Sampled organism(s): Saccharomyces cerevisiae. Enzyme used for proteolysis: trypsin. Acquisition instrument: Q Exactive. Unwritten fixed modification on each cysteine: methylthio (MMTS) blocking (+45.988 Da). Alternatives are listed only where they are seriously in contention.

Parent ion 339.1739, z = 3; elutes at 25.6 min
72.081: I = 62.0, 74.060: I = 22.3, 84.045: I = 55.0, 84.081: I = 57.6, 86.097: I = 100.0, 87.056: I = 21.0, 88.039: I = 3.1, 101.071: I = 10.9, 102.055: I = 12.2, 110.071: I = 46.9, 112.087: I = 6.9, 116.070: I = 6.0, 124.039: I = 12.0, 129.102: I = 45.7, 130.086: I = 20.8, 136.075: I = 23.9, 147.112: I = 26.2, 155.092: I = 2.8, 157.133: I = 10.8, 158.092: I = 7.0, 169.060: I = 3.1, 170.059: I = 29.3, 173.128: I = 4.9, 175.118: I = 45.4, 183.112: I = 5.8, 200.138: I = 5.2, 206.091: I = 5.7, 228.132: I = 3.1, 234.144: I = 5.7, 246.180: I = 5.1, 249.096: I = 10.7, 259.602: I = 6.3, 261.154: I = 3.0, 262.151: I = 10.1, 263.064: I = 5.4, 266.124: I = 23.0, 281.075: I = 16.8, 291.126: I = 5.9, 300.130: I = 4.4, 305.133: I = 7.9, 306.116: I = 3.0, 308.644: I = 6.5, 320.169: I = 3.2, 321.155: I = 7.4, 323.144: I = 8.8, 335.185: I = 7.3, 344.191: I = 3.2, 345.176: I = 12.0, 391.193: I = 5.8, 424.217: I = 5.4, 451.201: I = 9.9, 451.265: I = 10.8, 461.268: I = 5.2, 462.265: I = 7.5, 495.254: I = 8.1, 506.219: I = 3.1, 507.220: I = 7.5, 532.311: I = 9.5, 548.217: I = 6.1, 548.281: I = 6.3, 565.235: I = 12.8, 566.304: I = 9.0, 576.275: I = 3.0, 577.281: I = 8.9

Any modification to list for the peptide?
No, none.

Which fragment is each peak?
y1 +R at 175.12 | y3 +IY at 451.27 | b2 +HQ at 266.12 | b3 +G at 323.14 | b4 +Q at 451.20 | y1-NH3 at 158.09 | y2-H2O at 320.17 | y2-NH3 at 321.16 | y4-NH3 at 548.28 | b2-NH3 at 249.10 | b3-H2O at 305.13 | b3-NH3 at 306.12 | b5-NH3 at 548.22 | internal-GQN at 300.13 | internal-NIY at 391.19 | imm Q-NH3 at 84.05 | imm L/I at 86.10 | imm N at 87.06 | imm Q at 101.07 | imm H at 110.07 | imm R-NH3 at 112.09 | imm Y at 136.08

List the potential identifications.
HQGQNIYR (strong)

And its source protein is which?
Minichromosome maintenance protein 5 (MCM5, P29496), residues 765 to 772.